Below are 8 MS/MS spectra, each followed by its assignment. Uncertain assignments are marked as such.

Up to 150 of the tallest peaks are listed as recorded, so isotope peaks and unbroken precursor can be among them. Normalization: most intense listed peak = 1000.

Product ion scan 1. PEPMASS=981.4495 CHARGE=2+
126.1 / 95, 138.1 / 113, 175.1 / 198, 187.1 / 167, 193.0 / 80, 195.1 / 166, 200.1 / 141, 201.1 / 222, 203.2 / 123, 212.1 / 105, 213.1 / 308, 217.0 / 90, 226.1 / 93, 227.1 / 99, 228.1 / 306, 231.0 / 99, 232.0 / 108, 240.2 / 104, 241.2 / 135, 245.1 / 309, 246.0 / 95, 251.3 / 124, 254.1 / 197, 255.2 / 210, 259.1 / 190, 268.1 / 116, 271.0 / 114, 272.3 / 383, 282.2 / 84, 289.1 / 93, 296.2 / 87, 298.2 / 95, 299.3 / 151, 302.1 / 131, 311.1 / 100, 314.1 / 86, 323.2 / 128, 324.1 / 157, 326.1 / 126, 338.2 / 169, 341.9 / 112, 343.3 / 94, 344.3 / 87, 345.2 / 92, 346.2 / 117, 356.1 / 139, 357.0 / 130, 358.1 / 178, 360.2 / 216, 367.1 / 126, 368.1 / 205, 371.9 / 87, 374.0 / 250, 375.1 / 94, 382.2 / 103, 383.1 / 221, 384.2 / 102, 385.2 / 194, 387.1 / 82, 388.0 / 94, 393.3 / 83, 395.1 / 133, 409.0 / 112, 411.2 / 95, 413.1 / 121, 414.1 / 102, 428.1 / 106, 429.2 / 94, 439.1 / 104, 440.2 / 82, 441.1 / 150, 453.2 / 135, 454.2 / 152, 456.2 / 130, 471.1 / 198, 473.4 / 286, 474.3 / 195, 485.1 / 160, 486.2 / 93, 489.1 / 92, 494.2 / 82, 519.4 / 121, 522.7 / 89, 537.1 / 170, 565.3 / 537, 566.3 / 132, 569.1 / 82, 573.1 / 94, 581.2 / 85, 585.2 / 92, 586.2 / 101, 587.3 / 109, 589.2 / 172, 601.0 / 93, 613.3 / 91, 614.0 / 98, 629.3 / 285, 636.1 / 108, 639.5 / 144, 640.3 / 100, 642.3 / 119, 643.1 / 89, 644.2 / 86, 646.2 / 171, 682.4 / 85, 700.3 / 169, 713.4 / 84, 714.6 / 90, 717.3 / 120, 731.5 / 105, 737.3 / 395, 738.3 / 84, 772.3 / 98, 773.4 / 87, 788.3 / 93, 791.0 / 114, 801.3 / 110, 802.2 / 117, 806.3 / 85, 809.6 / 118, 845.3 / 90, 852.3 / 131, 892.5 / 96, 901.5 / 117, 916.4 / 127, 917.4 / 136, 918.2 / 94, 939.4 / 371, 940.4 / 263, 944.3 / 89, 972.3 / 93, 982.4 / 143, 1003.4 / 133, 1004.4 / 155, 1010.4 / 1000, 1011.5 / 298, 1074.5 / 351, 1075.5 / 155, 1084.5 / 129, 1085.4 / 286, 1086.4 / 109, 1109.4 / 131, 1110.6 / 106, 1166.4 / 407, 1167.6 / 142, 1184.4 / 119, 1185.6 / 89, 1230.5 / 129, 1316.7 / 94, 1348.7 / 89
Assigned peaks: nothing assigned
Suggested sequence: not identified

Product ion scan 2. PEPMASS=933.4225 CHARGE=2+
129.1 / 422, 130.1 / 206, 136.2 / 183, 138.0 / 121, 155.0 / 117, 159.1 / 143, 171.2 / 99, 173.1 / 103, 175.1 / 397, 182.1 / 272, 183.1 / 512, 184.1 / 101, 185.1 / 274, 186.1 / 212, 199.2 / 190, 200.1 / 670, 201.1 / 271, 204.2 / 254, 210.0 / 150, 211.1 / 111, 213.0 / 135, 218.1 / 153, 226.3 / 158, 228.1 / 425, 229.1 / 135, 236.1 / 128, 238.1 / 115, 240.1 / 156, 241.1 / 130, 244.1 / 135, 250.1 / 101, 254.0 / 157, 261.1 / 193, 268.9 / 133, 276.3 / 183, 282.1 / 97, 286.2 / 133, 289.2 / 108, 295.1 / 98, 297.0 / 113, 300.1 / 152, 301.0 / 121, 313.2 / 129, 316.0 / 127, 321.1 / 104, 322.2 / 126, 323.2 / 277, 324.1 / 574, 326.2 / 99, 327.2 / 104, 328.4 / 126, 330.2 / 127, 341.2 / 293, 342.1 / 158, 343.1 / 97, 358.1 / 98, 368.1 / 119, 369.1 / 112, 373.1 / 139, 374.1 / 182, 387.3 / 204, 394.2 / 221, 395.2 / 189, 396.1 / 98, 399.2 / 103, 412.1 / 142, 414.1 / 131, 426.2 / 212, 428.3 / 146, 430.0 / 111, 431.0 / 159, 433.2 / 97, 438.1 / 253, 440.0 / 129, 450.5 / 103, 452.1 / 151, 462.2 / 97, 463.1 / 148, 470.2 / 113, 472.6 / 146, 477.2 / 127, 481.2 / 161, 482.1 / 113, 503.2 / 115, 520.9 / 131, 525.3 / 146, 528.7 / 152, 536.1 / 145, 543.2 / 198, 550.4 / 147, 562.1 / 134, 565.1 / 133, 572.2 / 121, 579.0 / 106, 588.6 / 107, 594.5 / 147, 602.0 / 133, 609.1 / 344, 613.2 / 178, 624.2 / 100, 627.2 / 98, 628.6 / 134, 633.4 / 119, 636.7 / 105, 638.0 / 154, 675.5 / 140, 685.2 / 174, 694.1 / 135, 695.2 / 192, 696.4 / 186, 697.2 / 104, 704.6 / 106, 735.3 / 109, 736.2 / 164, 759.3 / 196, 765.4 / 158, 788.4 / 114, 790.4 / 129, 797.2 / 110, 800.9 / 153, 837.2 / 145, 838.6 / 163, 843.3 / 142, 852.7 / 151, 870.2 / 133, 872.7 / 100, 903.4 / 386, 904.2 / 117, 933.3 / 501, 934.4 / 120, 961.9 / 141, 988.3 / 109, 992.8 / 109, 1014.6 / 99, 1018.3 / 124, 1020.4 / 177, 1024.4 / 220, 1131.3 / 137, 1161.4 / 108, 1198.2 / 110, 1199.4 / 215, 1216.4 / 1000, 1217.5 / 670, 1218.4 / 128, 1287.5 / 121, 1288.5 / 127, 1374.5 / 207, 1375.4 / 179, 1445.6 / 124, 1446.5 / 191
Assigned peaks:
175.1 → y1
200.1 → a2
210.0 → b2-H2O
228.1 → b2
313.2 → a3
322.2 → y2
323.2 → b3-H2O
324.1 → b3-NH3
341.2 → b3
394.2 → b4-H2O
481.2 → b5-H3PO4
562.1 → y4 or b5-NH3
609.1 → y10^2
675.5 → y5
903.4 → y7
904.2 → y7+i
1216.4 → y10
1217.5 → y10+i
1287.5 → y11 or b12-NH3
Suggested sequence: QVLAS[Phospho]APTDNNLCHFR
ID confidence: secure
Not ruled out: none in contention

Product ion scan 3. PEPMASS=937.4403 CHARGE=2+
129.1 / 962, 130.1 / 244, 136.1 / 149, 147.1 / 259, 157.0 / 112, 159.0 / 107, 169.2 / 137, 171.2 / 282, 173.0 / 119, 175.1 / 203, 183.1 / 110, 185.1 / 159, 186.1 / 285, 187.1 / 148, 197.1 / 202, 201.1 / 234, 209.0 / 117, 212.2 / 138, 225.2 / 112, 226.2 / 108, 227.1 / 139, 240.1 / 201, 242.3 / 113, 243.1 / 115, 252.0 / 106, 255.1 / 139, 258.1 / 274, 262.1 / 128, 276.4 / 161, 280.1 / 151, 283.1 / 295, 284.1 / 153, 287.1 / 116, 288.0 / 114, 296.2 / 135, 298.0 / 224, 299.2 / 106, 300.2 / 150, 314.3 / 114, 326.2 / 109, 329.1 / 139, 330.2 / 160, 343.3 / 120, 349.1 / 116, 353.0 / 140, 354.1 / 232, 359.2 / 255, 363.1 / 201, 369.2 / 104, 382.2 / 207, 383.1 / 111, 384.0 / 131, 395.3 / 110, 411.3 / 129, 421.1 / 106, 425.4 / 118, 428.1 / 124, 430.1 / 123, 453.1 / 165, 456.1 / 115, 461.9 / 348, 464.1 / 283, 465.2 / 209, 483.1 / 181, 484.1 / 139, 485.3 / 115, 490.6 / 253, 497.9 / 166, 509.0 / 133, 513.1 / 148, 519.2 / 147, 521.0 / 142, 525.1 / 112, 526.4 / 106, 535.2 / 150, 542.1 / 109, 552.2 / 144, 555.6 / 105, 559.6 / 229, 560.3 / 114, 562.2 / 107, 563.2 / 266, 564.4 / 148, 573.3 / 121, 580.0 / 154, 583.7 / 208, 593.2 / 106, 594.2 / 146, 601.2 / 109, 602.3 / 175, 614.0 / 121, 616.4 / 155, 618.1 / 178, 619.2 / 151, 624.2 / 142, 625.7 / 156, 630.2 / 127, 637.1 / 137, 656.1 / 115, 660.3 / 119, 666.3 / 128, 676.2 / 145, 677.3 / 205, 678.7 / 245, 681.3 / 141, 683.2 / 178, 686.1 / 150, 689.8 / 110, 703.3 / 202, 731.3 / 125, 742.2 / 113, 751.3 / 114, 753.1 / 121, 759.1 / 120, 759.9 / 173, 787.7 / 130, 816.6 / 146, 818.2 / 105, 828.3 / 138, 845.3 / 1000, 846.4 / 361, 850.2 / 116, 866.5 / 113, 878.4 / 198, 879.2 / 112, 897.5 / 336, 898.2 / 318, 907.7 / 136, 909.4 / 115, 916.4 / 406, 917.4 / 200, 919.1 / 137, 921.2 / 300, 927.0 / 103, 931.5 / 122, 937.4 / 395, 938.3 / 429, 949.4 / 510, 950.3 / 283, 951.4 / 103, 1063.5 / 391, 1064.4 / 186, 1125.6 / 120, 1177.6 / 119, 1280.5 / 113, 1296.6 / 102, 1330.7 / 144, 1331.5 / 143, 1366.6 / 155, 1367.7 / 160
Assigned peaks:
129.1 → y1-H2O
147.1 → y1
363.1 → y3
428.1 → b4
464.1 → y4
563.2 → y5
677.3 → y6
845.3 → y8
846.4 → y8+i
916.4 → y9
917.4 → y9+i
1063.5 → y10
1064.4 → y10+i
Suggested sequence: KLGES[Phospho]CIFAPANVTSEK
ID confidence: secure
Not ruled out: none in contention

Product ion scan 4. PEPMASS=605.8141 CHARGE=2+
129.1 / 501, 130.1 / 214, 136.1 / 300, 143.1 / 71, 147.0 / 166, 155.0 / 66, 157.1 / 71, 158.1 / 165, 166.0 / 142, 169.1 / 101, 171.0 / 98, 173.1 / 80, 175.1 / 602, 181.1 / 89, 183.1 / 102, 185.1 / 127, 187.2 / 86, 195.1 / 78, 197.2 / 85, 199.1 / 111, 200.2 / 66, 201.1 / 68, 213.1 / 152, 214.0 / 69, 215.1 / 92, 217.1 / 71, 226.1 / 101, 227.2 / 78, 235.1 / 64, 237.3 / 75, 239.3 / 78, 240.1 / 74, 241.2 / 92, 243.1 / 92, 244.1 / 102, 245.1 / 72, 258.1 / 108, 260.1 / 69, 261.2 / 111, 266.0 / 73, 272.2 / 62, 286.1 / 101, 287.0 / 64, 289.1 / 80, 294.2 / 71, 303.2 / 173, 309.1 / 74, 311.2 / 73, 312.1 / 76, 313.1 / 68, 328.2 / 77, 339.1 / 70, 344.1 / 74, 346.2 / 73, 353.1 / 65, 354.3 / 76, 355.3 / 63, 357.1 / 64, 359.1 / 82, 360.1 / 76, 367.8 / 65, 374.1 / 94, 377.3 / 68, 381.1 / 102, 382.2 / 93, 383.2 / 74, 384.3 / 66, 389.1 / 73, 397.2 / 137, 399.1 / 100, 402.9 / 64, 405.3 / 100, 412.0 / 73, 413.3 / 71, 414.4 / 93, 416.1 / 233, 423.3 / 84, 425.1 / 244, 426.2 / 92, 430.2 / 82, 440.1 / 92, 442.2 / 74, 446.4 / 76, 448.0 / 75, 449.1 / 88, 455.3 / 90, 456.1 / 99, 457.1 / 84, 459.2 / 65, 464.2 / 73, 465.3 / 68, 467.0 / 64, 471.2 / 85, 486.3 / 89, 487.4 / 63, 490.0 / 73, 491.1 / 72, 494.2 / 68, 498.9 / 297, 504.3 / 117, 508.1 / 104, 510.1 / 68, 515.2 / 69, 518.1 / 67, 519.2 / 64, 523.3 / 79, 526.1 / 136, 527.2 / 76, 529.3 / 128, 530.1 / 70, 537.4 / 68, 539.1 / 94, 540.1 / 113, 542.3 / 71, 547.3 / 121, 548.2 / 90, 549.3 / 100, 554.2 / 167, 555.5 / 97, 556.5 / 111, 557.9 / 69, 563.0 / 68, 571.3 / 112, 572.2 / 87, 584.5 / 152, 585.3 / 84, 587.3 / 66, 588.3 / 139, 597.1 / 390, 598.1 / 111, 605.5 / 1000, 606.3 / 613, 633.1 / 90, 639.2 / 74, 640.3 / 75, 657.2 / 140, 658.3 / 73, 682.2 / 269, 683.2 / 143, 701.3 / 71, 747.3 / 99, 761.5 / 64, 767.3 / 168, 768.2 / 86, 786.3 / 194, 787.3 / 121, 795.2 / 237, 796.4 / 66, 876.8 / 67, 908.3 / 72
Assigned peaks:
175.1 → y1
258.1 → a2
286.1 → b2 or y2-NH3
303.2 → y2
416.1 → y3
795.2 → b6
796.4 → b6+i
908.3 → b7
Suggested sequence: [Acetyl]-NEKLST[Phospho]IKR
ID confidence: outside chance
Not ruled out: [Acetyl]-NEKLS[Phospho]TIKR, outside chance; NEK[Acetyl]LST[Phospho]IKR, outside chance; ENFYQLQLR, outside chance

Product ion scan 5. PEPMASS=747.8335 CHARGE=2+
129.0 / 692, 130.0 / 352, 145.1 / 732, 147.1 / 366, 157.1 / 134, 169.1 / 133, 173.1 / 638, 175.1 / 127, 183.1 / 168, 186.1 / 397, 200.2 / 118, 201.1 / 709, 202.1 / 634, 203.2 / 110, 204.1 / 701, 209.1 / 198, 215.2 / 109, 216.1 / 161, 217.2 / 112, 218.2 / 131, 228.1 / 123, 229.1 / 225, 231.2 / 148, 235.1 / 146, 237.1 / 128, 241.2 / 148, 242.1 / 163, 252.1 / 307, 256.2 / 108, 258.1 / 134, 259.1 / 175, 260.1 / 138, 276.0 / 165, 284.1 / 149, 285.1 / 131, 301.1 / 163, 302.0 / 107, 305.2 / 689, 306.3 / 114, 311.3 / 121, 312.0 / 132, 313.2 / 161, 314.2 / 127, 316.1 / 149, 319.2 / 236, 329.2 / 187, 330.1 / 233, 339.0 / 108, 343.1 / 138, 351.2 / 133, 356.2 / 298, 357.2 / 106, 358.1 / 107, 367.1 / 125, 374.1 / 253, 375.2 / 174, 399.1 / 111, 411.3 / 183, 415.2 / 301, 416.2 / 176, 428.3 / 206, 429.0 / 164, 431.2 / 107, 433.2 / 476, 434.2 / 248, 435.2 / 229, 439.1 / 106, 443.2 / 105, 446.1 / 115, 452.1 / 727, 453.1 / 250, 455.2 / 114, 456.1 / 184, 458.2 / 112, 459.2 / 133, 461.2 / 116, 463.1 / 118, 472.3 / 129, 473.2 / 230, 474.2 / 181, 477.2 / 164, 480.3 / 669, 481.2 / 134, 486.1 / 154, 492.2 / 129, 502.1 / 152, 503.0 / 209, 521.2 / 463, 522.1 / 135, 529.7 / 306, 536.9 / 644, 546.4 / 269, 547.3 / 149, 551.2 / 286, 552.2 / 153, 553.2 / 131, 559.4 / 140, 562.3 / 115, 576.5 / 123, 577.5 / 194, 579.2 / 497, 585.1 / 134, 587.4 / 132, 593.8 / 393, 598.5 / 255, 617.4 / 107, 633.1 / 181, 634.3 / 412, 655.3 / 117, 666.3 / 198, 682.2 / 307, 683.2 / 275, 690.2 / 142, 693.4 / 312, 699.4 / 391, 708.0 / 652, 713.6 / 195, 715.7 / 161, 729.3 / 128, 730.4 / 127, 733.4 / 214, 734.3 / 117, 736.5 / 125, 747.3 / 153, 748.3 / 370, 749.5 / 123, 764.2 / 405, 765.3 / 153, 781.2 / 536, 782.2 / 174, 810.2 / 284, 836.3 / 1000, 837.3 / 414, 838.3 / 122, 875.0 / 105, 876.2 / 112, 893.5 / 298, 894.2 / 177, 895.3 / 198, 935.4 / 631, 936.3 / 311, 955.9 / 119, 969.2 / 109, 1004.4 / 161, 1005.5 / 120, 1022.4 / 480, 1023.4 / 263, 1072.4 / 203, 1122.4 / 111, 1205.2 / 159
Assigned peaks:
129.0 → y1-H2O
147.1 → y1
186.1 → y2-H2O
201.1 → a2
204.1 → y2
229.1 → b2
305.2 → y3
343.1 → b3
463.1 → b4-NH3
480.3 → b4
481.2 → b4+i
562.3 → b5-NH3
579.2 → b5
682.2 → b6
781.2 → b7
782.2 → b7+i
Suggested sequence: DLNHVCVIS[Phospho]ETGK
ID confidence: secure
Not ruled out: none in contention

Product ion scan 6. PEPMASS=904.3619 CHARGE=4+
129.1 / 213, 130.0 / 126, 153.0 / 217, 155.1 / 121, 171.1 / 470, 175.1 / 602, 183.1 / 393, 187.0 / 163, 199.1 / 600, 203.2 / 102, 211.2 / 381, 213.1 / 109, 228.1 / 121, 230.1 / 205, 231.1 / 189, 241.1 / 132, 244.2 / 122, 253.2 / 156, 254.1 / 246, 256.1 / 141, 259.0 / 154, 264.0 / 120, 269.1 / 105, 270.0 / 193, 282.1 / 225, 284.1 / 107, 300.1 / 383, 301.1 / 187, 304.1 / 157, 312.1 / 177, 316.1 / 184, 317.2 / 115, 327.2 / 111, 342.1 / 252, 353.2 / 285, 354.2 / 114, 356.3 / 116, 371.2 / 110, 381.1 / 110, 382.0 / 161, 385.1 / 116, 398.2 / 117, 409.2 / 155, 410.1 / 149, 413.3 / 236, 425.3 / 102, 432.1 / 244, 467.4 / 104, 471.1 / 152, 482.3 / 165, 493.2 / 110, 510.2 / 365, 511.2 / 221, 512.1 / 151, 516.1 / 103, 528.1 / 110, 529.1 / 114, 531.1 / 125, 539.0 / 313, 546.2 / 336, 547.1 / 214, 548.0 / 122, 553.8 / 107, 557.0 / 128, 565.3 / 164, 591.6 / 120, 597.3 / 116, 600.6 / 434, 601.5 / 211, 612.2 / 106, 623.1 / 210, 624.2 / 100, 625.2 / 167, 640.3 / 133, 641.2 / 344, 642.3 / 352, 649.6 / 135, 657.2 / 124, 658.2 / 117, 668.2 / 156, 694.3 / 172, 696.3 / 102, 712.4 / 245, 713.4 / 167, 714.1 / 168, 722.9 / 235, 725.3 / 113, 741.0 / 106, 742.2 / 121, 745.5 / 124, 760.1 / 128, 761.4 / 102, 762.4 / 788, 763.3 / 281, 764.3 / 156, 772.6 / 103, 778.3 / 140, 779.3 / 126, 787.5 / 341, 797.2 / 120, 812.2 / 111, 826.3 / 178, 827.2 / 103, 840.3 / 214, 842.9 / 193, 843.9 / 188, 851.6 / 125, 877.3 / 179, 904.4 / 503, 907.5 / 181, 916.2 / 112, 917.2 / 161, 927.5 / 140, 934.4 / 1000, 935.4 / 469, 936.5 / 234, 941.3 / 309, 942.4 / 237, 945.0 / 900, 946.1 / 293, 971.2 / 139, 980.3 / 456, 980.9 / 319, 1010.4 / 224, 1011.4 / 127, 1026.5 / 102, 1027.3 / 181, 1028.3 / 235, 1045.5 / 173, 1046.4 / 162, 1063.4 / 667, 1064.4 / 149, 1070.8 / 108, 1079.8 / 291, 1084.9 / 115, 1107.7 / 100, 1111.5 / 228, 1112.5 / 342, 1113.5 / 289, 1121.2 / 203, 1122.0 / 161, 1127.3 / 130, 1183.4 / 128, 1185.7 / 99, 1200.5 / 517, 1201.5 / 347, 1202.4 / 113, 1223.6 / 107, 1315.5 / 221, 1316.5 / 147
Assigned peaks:
171.1 → a2
175.1 → y1
199.1 → b2
300.1 → b3
304.1 → y2
432.1 → y3
510.2 → b5
546.2 → y4
641.2 → b6
712.4 → b7
762.4 → y6
763.3 → y6+i
787.5 → y13^2
826.3 → b8
827.2 → b8+i
877.3 → y7
934.4 → y8
935.4 → y8+i
941.3 → b9
942.4 → b9+i
945.0 → y16^2
980.3 → y17^2
1010.4 → b10-H2O
1063.4 → y9
1064.4 → y9+i
1111.5 → b11-H2O
1112.5 → b11-NH3
1113.5 → b11-NH3+i
1200.5 → y10
1201.5 → y10+i
1315.5 → y11
1316.5 → y11+i
Suggested sequence: TPTPLMANDSTETS[Phospho]EAGEEEEDHEGDSENKER
ID confidence: uncertain
Not ruled out: TPTPLMANDSTET[Phospho]SEAGEEEEDHEGDSENKER, outside chance; TPTPLMANDS[Phospho]TETSEAGEEEEDHEGDSENKER, outside chance; TPTPLMANDST[Phospho]ETSEAGEEEEDHEGDSENKER, outside chance
The fragments leave the site open.

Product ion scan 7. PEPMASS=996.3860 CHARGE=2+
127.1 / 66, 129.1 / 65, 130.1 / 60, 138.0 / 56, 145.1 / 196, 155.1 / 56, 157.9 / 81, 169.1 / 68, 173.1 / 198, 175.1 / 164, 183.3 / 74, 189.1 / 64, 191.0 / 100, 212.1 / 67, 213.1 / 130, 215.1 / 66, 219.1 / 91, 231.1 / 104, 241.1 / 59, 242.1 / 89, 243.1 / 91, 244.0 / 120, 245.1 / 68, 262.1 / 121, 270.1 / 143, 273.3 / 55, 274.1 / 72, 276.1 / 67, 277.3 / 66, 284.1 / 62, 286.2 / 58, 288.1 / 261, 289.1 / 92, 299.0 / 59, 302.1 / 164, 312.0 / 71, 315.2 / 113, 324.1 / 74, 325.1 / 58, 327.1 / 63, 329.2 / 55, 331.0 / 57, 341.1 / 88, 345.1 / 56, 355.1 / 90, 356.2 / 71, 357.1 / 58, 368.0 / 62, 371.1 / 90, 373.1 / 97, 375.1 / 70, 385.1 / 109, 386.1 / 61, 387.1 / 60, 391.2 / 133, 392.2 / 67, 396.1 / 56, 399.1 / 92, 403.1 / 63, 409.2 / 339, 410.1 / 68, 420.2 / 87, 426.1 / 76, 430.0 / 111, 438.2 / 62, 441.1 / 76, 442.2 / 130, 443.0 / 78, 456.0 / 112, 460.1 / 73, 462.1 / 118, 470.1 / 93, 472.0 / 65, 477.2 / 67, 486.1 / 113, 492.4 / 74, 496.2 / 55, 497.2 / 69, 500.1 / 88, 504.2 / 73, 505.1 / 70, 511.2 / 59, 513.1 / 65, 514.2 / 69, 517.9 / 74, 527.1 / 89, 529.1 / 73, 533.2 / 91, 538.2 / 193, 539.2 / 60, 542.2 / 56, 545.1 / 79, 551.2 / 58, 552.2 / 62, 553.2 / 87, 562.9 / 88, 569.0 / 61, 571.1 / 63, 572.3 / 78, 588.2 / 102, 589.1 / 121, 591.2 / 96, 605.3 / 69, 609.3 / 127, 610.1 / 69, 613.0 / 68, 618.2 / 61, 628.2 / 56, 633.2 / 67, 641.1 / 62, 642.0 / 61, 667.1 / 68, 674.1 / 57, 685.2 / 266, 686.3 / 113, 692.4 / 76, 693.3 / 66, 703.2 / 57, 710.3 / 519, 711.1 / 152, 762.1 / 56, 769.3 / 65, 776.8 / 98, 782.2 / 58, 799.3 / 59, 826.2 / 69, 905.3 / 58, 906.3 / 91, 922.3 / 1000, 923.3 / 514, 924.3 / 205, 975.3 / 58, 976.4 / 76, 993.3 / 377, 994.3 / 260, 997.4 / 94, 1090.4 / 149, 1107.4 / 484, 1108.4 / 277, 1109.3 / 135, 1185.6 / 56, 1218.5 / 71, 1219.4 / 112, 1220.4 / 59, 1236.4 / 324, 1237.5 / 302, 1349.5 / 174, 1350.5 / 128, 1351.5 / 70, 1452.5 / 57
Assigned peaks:
155.1 → b2-H3PO4
175.1 → y1
244.0 → y2-H2O
262.1 → y2
270.1 → b3-H3PO4
368.0 → b3
385.1 → b4-H3PO4
391.2 → y3-H2O
409.2 → y3
410.1 → y3+i
442.2 → b5-H3PO4
538.2 → y4
539.2 → y4+i
545.1 → b6-H3PO4
591.2 → y5-H2O
609.3 → y5
710.3 → y6
711.1 → y6+i
905.3 → y8-NH3
922.3 → y8
923.3 → y8+i
975.3 → y9-H2O
976.4 → y9-NH3
993.3 → y9
994.3 → y9+i
1090.4 → y10-NH3
1107.4 → y10
1108.4 → y10+i
1218.5 → y11-H2O
1219.4 → y11-NH3
1220.4 → y11-NH3+i
1236.4 → y11
1237.5 → y11+i
1349.5 → y12
1350.5 → y12+i
1452.5 → y13
Suggested sequence: T[Phospho]ADDGCLENAPDTAEFSR
ID confidence: secure
Not ruled out: none in contention

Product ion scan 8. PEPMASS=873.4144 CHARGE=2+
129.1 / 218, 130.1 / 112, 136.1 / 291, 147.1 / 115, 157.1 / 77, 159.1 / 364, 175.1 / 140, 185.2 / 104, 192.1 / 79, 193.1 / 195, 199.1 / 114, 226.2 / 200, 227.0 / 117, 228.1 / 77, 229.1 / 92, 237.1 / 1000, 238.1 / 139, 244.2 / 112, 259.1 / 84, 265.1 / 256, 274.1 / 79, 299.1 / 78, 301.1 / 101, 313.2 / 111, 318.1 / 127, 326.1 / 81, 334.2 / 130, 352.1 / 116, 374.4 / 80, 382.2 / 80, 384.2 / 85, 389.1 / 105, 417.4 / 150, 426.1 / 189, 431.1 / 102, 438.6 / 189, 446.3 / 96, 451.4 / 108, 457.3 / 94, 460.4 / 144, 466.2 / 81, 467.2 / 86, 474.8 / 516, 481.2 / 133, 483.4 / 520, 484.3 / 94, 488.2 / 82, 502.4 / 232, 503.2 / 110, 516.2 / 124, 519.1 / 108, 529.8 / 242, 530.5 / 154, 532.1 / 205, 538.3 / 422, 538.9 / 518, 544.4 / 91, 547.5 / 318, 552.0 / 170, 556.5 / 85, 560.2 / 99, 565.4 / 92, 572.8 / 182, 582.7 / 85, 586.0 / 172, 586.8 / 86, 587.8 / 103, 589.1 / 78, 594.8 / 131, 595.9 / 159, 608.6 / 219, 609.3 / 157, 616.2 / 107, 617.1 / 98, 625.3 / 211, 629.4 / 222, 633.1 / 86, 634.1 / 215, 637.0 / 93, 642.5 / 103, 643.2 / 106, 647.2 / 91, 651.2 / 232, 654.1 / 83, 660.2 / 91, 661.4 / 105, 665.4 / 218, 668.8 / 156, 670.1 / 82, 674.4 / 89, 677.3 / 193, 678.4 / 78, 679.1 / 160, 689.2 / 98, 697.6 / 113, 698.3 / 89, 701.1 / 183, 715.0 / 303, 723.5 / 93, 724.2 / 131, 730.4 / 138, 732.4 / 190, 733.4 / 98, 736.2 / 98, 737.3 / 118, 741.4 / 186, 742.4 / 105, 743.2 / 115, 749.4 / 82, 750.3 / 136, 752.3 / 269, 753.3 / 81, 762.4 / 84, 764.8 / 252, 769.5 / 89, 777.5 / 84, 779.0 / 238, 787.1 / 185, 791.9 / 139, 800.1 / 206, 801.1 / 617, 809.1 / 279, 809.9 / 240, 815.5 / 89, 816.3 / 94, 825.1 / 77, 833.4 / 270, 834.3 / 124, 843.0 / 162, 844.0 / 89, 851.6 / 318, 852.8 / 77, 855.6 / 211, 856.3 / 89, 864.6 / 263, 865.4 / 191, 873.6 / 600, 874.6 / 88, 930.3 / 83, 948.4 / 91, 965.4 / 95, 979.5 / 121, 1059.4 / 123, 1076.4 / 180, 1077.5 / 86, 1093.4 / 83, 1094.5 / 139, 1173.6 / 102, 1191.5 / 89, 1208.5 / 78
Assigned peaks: nothing assigned
Suggested sequence: not identified

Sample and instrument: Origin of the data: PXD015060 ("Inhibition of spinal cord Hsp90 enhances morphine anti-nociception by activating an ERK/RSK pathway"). This one is from Mus musculus. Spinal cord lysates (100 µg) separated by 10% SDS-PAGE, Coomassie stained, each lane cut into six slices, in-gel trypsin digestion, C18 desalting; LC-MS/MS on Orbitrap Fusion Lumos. Measurements were performed with Orbitrap Fusion Lumos as the instrument. MS2 resolution: low (0.5 m/z tolerance).